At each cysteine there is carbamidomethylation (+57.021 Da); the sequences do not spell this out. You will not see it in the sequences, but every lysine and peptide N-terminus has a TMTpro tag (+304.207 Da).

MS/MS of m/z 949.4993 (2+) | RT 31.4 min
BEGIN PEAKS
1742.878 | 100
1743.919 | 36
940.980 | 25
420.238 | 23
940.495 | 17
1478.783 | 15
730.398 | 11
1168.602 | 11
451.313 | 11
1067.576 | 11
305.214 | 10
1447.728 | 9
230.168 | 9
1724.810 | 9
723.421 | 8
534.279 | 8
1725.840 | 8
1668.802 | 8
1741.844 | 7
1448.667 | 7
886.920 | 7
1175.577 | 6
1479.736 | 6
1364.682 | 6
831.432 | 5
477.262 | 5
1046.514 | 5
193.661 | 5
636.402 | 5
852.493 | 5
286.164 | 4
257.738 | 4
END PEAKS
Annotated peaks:
940.98 → precursor-NH3++
420.24 → b1
940.50 → precursor-H2O++
1478.78 → y12
730.40 → b5
1168.60 → y8
451.31 → y1
1067.58 → y7
305.21 → whole tag
723.42 → y4
534.28 → b3
1175.58 → b9
831.43 → b6
477.26 → b2
636.40 → y3
Assignment: DGGPVTSQESGQK
Match probability: 0.99
Modifications: only the fixed ones | Error: -10.4 ppm | Share of listed intensity explained: 42% | Cleavages seen: 8 of 12 | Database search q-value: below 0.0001 | Taxon: Homo sapiens | Order not fixed by the main ion series: P4-V5, S7-E9, G11-Q12

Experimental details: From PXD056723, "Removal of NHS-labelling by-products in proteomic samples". Species listed for the study: Homo sapiens and Bos taurus. Sample conditions: strain: Expi293; material: cell line tryptic peptides; treatment: Tris quench. The sample was digested using trypsin. The mass spectrometer used was Orbitrap Ascend, with HCD as the fragmentation method.